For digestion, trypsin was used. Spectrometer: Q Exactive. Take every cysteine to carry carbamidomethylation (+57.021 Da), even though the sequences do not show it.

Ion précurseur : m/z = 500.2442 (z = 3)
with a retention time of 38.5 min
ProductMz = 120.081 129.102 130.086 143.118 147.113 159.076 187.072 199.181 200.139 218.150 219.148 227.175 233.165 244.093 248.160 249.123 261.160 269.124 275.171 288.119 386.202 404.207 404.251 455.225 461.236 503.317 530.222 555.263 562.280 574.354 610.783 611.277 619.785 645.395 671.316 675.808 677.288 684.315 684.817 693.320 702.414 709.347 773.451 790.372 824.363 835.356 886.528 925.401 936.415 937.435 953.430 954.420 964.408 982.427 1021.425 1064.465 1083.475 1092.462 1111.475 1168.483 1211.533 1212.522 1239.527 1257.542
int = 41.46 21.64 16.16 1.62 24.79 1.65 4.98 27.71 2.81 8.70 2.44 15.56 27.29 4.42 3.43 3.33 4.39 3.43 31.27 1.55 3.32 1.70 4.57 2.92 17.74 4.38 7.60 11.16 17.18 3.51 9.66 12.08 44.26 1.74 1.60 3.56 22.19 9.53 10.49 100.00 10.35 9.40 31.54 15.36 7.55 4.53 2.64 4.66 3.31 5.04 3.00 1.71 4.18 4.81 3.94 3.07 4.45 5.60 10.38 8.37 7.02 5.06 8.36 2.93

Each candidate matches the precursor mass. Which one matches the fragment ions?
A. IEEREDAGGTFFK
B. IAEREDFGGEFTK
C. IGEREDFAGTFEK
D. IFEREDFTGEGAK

(D)

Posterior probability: 0.99
Annotation: imm. F (120.08), y(1)-18 (129.10), y(1)-17 (130.09), y(1) (147.11), int(TG) (159.08), int(GE) (187.07), y(2)-18 (200.14), y(2) (218.15), a(2) (233.17), int(GEG) (244.09), int(FT) (249.12), b(2) (261.16), y(3) (275.17), int(TGE) (288.12), y(4)-18 (386.20), y(5) (461.24), int(ERED) (530.22), y(10)(2+) (555.26), y(6) (562.28), y(11)-18(2+) (610.78), y(11)-17(2+) (611.28), y(11)(2+) (619.79), y(12)-18(2+) (684.32), y(12)-18(2+) iso1 (684.82), y(12)(2+) (693.32), y(7) (709.35), b(6) (790.37), b(7) (937.44)